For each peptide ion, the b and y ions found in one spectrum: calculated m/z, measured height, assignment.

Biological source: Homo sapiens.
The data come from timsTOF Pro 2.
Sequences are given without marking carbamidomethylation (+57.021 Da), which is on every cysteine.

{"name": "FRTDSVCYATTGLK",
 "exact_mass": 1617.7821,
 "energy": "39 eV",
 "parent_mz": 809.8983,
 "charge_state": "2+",
 "mz": [418.266,519.314,520.251,607.283,866.383,913.445,1012.513,1099.545,1100.483,1359.600],
 "ab": [1000,528,792,717,566,226,660,189,755,189],
 "label": ["y4","y5","b4","b5","b7","y8","y9","y10","b9","b12"]}

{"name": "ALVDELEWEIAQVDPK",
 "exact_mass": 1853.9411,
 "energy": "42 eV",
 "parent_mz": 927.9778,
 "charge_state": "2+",
 "mz": [244.166,359.193,399.224,458.261,528.266,586.320,641.350,657.357,770.393,770.441,899.483,956.472,1085.515,1085.563,1198.599,1214.605,1269.636,1327.689,1456.732,1571.759,1670.827],
 "ab": [195,430,305,547,453,773,477,1000,445,445,312,211,78,469,164,609,78,297,461,391,406],
 "label": ["y2","y3","b4","y4","b5","y5","b6","y6","b7","y7","y8","b8","b9","y9","b10","y10","b11","y11","y12","y13","y14"]}

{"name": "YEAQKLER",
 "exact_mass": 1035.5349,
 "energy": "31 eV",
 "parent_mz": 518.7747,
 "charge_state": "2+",
 "mz": [293.113,304.162,364.150,417.246,492.209,545.341,673.399,733.388,744.436,862.430,873.479],
 "ab": [461,377,193,342,100,767,551,25,1000,47,412],
 "label": ["b2","y2","b3","y3","b4","y4","y5","b6","y6","b7","y7"]}

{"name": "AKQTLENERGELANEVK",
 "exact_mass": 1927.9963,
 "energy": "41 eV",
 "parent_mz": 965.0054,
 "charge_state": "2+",
 "mz": [375.224,673.388,914.458,1070.559,1369.707,1387.681,1601.813],
 "ab": [425,630,384,1000,356,329,288],
 "label": ["y3","y6","b8","b9","b12","y12","y14"]}

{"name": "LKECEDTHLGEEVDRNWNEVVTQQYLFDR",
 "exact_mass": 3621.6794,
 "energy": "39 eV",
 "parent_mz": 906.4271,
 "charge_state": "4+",
 "mz": [290.146,357.184,371.229,437.214,485.243,507.221,535.767,550.298,563.763,585.301,592.274,656.796,713.362,721.317,770.851,775.329,828.365,841.420,876.377,906.415,906.439,969.479,984.490,1013.436,1056.476,1070.526,1113.498,1126.520,1156.059,1169.595,1178.019,1183.541,1220.580,1227.553,1249.091,1268.663,1277.087,1305.633,1327.611,1374.162,1391.641,1397.706,1455.670],
 "ab": [477,206,327,486,252,1000,439,785,318,280,224,299,430,673,93,206,935,196,224,617,607,402,271,374,290,243,243,580,280,514,374,411,93,196,495,308,477,93,402,439,187,383,224],
 "label": ["y2","y5++","b3","y3","y7++","b8++","y8++","y4","b9++","y9++","b10++","b11++","y5","b12++","b13++","b6","b14++","y6","b7","b15++","y14++","y7","y15++","b8","b17++","y8","b18++","b9","y18++","y9","b19++","b10","y19++","b20++","y20++","y10","b21++","y21++","b22++","y22++","b23++","y11","b24++"]}